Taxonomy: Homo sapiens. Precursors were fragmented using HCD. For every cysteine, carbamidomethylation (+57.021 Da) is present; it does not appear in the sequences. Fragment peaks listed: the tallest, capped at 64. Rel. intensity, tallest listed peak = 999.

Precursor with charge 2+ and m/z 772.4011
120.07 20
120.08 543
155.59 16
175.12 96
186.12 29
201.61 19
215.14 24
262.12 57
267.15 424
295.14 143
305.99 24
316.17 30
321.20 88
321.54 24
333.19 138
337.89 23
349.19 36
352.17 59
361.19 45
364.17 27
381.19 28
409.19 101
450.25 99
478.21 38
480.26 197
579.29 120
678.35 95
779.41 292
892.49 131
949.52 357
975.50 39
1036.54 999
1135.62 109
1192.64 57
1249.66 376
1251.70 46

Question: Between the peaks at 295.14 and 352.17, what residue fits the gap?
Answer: The gap amounts to 57.03; the matching residue is glycine (G) at residue mass 57.02.

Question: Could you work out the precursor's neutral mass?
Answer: The m/z less the proton mass (1.00728), all multiplied by 2, is 1542.788 Da.

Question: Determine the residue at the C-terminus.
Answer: R (arginine).

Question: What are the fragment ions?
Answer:
175.12: y1
450.25: y3
579.29: y4
678.35: y5
779.41: y6
892.49: y7
949.52: y8
1036.54: y9
1135.62: y10
1192.64: y11
1249.66: y12
295.14: b2
352.17: b3
409.19: b4
267.15: a2
381.19: a4
215.14: int LT
262.12: int FGG
361.19: int FGGV
120.08: imm(F)

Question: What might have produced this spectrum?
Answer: {"FFGGVSGLTVEQFR": "99%"}

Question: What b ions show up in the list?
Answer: b2, b3 and b4.